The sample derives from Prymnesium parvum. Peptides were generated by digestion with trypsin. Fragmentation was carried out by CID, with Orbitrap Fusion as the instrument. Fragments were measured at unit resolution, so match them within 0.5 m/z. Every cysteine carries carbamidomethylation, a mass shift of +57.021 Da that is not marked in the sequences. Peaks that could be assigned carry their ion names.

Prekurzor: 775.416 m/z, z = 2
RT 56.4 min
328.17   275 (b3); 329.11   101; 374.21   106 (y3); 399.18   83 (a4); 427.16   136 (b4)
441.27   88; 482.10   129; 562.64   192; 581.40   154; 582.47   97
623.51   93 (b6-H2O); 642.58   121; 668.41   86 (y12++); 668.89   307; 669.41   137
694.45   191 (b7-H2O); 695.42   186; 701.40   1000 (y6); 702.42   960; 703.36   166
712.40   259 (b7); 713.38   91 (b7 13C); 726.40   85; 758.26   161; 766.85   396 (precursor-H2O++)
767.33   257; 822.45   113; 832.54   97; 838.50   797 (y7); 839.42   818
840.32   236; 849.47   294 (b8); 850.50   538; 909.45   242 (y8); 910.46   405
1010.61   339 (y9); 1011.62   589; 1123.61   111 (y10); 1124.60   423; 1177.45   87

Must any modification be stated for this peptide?
No.

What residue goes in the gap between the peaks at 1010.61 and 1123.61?
The residue mass of leucine or isoleucine (L/I) is 113.08, which matches the gap of 113.00.

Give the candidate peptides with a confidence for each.
VDLVLTAHPTEAQR
Confidence: near certain, 99%